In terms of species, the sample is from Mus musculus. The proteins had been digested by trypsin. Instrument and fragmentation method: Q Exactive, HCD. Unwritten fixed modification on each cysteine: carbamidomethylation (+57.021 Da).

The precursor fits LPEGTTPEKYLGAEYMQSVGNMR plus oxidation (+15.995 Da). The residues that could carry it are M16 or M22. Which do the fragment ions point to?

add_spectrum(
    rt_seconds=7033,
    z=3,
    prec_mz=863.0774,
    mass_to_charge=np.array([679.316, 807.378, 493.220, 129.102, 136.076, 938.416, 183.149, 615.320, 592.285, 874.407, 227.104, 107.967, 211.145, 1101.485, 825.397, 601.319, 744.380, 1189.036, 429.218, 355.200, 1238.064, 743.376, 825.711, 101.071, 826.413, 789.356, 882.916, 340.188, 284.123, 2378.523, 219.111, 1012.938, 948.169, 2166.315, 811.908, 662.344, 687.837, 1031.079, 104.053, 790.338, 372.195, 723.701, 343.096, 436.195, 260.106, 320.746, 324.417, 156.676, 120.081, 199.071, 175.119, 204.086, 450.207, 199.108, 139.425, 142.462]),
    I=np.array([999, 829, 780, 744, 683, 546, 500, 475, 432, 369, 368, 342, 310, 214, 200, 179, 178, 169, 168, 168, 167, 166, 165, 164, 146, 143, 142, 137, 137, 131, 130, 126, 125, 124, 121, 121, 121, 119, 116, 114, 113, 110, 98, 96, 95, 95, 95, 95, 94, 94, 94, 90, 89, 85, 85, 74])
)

The evidence from y4 at 493.220, y5 at 592.285 and y6 at 679.316 fits M22 and not M16. The modification is located at M22, i.e. LPEGTTPEKYLGAEYMQSVGNM[+15.9949]R.

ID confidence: 99%
Annotated peaks:
m/z 101.071: imm(Q)
m/z 104.053: imm(M)
m/z 136.076: imm(Y)
m/z 175.119: y1
m/z 183.149: a2
m/z 199.108: int. TP
m/z 211.145: b2
m/z 227.104: int. PE
m/z 260.106: int. MQ
m/z 284.123: int. PEG
m/z 340.188: b3
m/z 355.200: int. PEK
m/z 372.195: y3-CH4SO
m/z 429.218: y4-CH4SO
m/z 436.195: y3
m/z 493.220: y4
m/z 592.285: y5
m/z 615.320: b11²⁺
m/z 679.316: y6
m/z 743.376: y7-CH4SO
m/z 789.356: y7-H2O
m/z 790.338: y7-NH3
m/z 807.378: y7
m/z 825.397: b8
m/z 938.416: y8
m/z 1101.485: y9
m/z 1189.036: y21²⁺